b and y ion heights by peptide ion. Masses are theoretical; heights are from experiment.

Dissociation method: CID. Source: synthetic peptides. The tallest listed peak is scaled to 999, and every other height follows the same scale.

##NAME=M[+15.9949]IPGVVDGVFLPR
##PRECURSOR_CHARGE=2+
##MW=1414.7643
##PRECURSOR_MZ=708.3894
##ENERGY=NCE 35
Peak       M/Z        Abundance  assignment
===========================================
1          261.127    48         b2
2          272.172    36         y2
3          358.180    4          b3
4          385.256    30         y3
5          402.224    4          y7(2+)
6          415.201    4          b4
7          501.293    2          y9(2+)
8          514.269    47         b5
9          532.324    45         y4
10         578.330    999        y11(2+)
11         613.338    37         b6
12         631.393    7          y5
13         688.414    48         y6
14         728.365    10         b7
15         785.386    4          b8
16         803.441    58         y7
17         884.455    42         b9
18         902.509    106        y8
19         1001.578   13         y9
20         1031.523   30         b10
21         1058.599   14         y10
22         1144.607   47         b11
23         1155.652   401        y11
24         1241.660   2          b12
25         1268.736   2          y12

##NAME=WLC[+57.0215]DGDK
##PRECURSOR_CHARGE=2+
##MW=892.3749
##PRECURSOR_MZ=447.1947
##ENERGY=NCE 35
Peak       M/Z        Abundance  assignment
===========================================
1          147.113    24         y1
2          262.140    14         y2
3          300.171    268        b2
4          319.161    67         y3
5          434.188    51         y4
6          460.201    21         b3
7          575.228    39         b4
8          594.219    999        y5
9          632.250    7          b5
10         707.303    168        y6
11         747.277    32         b6

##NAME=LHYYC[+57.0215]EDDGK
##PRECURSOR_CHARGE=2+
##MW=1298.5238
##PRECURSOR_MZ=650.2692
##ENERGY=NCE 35
Peak       M/Z        Abundance  assignment
===========================================
1          204.134    42         y2
2          251.150    350        b2
3          319.161    66         y3
4          369.157    1          b5(2+)
5          414.214    216        b3
6          433.679    1          b6(2+)
7          434.188    25         y4
8          443.666    1          y7(2+)
9          491.192    1          b7(2+)
10         525.198    3          y8(2+)
11         548.706    2          b8(2+)
12         563.231    24         y5
13         577.216    36         b9(2+)
14         577.277    36         b4
15         593.727    454        y9(2+)
16         723.261    89         y6
17         737.308    21         b5
18         866.350    32         b6
19         886.325    315        y7
20         981.377    85         b7
21         1049.388   999        y8
22         1096.404   137        b8
23         1153.426   20         b9
24         1186.447   3          y9

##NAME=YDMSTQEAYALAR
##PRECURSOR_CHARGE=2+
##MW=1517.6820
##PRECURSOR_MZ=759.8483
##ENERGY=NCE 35
Peak       M/Z        Abundance  assignment
===========================================
1          246.156    222        y2
2          279.098    238        b2
3          359.240    429        y3
4          397.214    8          y7(2+)
5          410.138    180        b3
6          430.277    809        y4
7          461.243    43         y8(2+)
8          497.170    123        b4
9          511.767    91         y9(2+)
10         555.283    60         y10(2+)
11         593.341    791        y5
12         598.218    126        b5
13         620.803    748        y11(2+)
14         664.378    883        y6
15         678.317    36         y12(2+)
16         726.276    599        b6
17         793.420    999        y7
18         855.319    231        b7
19         921.479    821        y8
20         926.356    404        b8
21         1022.527   735        y9
22         1089.419   331        b9
23         1109.559   854        y10
24         1160.456   330        b10
25         1240.599   323        y11
26         1273.541   361        b11
27         1344.578   130        b12
28         1355.626   26         y12

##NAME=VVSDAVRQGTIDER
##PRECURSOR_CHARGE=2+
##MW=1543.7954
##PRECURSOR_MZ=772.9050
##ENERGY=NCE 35
Peak       M/Z        Abundance  assignment
===========================================
1          286.176    45         b3
2          304.162    577        y2
3          364.208    3          b7(2+)
4          401.203    14         b4
5          419.188    22         y3
6          428.238    13         b8(2+)
7          456.749    3          b9(2+)
8          472.240    28         b5
9          487.754    9          y8(2+)
10         507.272    7          b10(2+)
11         532.273    13         y4
12         537.289    13         y9(2+)
13         563.814    11         b11(2+)
14         571.309    8          b6
15         572.807    372        y10(2+)
16         621.328    9          b12(2+)
17         630.321    14         y11(2+)
18         633.320    13         y5
19         673.837    35         y12(2+)
20         685.849    9          b13(2+)
21         690.342    58         y6
22         723.371    10         y13(2+)
23         727.410    87         b7
24         818.400    51         y7
25         855.468    23         b8
26         912.490    13         b9
27         974.501    3          y8
28         1013.537   26         b10
29         1073.570   2          y9
30         1126.621   38         b11
31         1144.607   10         y10
32         1241.648   999        b12
33         1259.634   3          y11
34         1346.666   1          y12
35         1370.691   77         b13

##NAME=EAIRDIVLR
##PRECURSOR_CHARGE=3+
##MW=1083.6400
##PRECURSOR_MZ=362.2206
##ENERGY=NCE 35
Peak       M/Z        Abundance  assignment
===========================================
1          175.119    21         y1
2          201.087    15         b2
3          235.640    1          b4(2+)
4          288.203    320        y2
5          293.153    2          b5(2+)
6          308.195    2          y5(2+)
7          386.245    99         y6(2+)
8          387.271    999        y3
9          399.229    4          b7(2+)
10         442.787    29         y7(2+)
11         470.272    1          b4
12         478.306    2          y8(2+)
13         500.355    7          y4
14         585.299    2          b5
15         615.382    10         y5
16         698.383    1          b6
17         771.484    1          y6
18         797.452    1          b7

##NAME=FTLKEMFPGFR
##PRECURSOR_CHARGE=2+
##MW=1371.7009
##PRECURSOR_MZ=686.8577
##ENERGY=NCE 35
Peak       M/Z        Abundance  assignment
===========================================
1          249.123    23         b2
2          310.176    2          b5(2+)
3          312.169    2          y5(2+)
4          322.187    7          y2
5          362.207    14         b3
6          377.689    2          y6(2+)
7          379.209    27         y3
8          442.210    8          y7(2+)
9          449.231    3          b7(2+)
10         476.262    402        y4
11         490.302    54         b4
12         497.757    28         b8(2+)
13         506.258    186        y8(2+)
14         526.268    4          b9(2+)
15         562.800    345        y9(2+)
16         599.802    5          b10(2+)
17         613.324    139        y10(2+)
18         619.345    175        b5
19         623.330    313        y5
20         750.385    108        b6
21         754.370    560        y6
22         883.413    999        y7
23         897.454    174        b7
24         994.507    22         b8
25         1011.508   254        y8
26         1051.528   9          b9
27         1124.592   67         y9
28         1198.597   31         b10
29         1225.640   8          y10

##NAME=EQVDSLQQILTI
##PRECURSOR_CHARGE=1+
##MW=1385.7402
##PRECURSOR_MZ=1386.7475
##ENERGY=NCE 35
Peak       M/Z        Abundance  assignment
===========================================
1          472.204    4          b4
2          559.236    10         b5
3          587.376    8          y5
4          672.320    51         b6
5          715.435    68         y6
6          800.378    91         b7
7          828.519    27         y7
8          915.551    36         y8
9          928.437    257        b8
10         1030.578   11         y9
11         1041.521   999        b9
12         1129.646   17         y10
13         1154.605   986        b10
14         1255.653   899        b11
15         1257.705   13         y11

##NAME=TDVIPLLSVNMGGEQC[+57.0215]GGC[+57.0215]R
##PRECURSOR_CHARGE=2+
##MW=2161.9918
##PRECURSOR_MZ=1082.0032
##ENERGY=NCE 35
Peak       M/Z        Abundance  assignment
===========================================
1          316.150    21         b3
2          392.171    6          y3
3          429.234    29         b4
4          449.193    27         y4
5          526.287    5          b5
6          556.208    5          y10(2+)
7          609.223    31         y5
8          639.371    35         b6
9          662.763    8          y12(2+)
10         706.279    10         y13(2+)
11         737.282    74         y6
12         752.455    110        b7
13         839.487    51         b8
14         866.324    8          y7
15         867.890    999        y16(2+)
16         923.346    112        y8
17         924.432    120        y17(2+)
18         938.556    60         b9
19         973.966    9          y18(2+)
20         980.367    168        y9
21         1031.479   10         y19(2+)
22         1052.599   40         b10
23         1111.408   91         y10
24         1183.639   54         b11
25         1225.451   186        y11
26         1240.661   15         b12
27         1324.519   104        y12
28         1411.551   270        y13
29         1426.725   28         b14
30         1524.635   65         y14
31         1637.719   19         y15
32         1714.814   8          b16
33         1734.772   274        y16
34         1771.835   5          b17
35         1828.857   6          b18

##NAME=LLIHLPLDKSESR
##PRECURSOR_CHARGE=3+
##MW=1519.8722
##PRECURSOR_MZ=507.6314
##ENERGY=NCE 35
Peak       M/Z        Abundance  assignment
===========================================
1          175.119    15         y1
2          196.100    1          y3(2+)
3          227.175    292        b2
4          239.616    9          y4(2+)
5          262.151    213        y2
6          303.664    123        y5(2+)
7          340.259    45         b3
8          344.231    7          b6(2+)
9          361.177    24         y6(2+)
10         391.194    64         y3
11         417.719    13         y7(2+)
12         458.287    23         b8(2+)
13         466.246    313        y8(2+)
14         477.318    134        b4
15         478.226    341        y4
16         522.788    418        y9(2+)
17         565.850    56         b10(2+)
18         590.402    126        b5
19         591.317    999        y10(2+)
20         606.321    85         y5
21         630.372    211        b11(2+)
22         647.859    882        y11(2+)
23         673.888    23         b12(2+)
24         687.455    29         b6
25         704.401    150        y12(2+)
26         721.348    33         y6
27         800.539    51         b7
28         834.432    8          y7
29         915.566    106        b8
30         931.484    209        y8
31         1043.661   6          b9
32         1044.568   49         y9
33         1181.627   1          y10

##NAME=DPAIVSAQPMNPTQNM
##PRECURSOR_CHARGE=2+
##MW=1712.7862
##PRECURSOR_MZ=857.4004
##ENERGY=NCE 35
Peak       M/Z        Abundance  assignment
===========================================
1          264.101    20         y2
2          284.124    46         b3
3          392.160    12         y3
4          397.208    88         b4
5          493.208    13         y4
6          496.277    173        b5
7          583.309    46         b6
8          590.260    293        y5
9          654.346    115        b7
10         704.303    184        y6
11         782.404    967        b8
12         835.344    31         y7
13         879.457    9          b9
14         932.396    999        y8
15         1010.498   194        b10
16         1060.455   124        y9
17         1124.541   358        b11
18         1131.492   37         y10
19         1218.524   206        y11
20         1221.593   12         b12
21         1317.593   116        y12
22         1322.641   23         b13
23         1430.677   8          y13
24         1450.699   84         b14
25         1501.714   1          y14
26         1564.742   2          b15